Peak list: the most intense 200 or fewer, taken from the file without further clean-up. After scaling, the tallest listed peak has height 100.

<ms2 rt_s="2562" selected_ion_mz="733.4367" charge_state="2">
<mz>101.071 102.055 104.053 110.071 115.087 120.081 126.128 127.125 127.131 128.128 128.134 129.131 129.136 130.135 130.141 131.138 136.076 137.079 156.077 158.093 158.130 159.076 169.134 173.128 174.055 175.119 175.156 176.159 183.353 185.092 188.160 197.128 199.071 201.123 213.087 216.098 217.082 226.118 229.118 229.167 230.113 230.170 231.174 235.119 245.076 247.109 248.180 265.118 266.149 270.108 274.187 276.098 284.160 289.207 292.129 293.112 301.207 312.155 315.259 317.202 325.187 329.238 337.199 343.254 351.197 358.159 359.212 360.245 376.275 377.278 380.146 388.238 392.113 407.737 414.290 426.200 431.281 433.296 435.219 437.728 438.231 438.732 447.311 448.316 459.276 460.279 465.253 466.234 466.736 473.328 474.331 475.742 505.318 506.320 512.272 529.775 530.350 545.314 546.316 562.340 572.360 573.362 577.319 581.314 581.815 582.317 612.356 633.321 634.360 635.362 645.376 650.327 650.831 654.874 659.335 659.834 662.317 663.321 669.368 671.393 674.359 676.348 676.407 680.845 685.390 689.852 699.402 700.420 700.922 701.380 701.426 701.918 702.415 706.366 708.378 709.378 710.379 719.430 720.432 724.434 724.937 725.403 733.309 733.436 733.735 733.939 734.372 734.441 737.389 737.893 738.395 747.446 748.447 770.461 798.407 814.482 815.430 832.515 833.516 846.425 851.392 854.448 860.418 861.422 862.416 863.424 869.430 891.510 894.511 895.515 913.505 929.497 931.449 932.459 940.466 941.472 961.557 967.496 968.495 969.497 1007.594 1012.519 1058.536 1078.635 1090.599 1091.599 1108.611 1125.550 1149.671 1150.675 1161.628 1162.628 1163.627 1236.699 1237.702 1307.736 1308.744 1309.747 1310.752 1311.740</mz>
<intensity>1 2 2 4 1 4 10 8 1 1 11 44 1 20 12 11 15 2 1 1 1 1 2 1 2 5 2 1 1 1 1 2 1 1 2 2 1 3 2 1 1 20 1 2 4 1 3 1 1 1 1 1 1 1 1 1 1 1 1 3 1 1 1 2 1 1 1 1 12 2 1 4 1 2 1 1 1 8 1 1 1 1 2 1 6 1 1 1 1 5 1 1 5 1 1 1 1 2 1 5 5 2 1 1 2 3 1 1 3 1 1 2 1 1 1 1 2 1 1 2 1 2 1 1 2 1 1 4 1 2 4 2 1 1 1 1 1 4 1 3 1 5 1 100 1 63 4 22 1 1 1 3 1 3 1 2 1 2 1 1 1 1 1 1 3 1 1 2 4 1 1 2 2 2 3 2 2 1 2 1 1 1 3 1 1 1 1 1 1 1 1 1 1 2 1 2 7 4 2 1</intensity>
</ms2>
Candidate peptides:
1) [+229.1629]-SAALFLEEK[+229.1629] - 0.99
Monoisotopic mass: 1464.8594 Da
Precursor error: -0.4 ppm
Bonds covered: 8 of 8
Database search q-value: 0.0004
From protein: CBS domain-containing protein (DQK91_10005, A0A6P1ZHV5)
Protein positions: 97-105
Measured neutral mass: 1464.859 Da
Termini: one end was not made by the enzyme
What each peak is: 102.06 (Imm-E) | 120.08 (Imm-F) | 126.13 (tag reporter) | 127.13 (tag reporter) | 127.13 (tag reporter) | 128.13 (tag reporter) | 128.13 (tag reporter) | 129.13 (tag reporter) | 129.14 (tag reporter) | 130.14 (tag reporter) | 130.14 (tag reporter) | 131.14 (tag reporter) | 230.17 (cleaved tag) | 231.17 (cleaved tag iso1) | 289.21 (a1) | 317.20 (b1) | 360.25 (a2) | 376.28 (y1) | 377.28 (y1 iso1) | 388.24 (b2) | 431.28 (a3) | 459.28 (b3) | 460.28 (b3 iso1) | 505.32 (y2) | 506.32 (y2 iso1) | 572.36 (b4) | 573.36 (b4 iso1) | 634.36 (y3) | 635.36 (y3 iso1) | 719.43 (b5) | 720.43 (b5 iso1) | 724.43 (precursor-H2O^2) | 724.94 (precursor-H2O^2 iso1) | 733.44 (precursor^2) | 733.94 (precursor^2 iso1) | 734.44 (precursor^2 iso2) | 747.45 (y4) | 748.45 (y4 iso1) | 832.52 (b6) | 833.52 (b6 iso1) | 894.51 (y5) | 895.52 (y5 iso1) | 961.56 (b7) | 1007.59 (y6) | 1078.64 (y7) | 1090.60 (b8) | 1091.60 (b8 iso1) | 1149.67 (y8) | 1150.68 (y8 iso1)

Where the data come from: Sample origin: Oceanidesulfovibrio marinus. Sample details: run type: fraction series; strain: CS1; material: cells. The protease used was trypsin. Recorded with HCD fragmentation (instrument: Q Exactive Plus).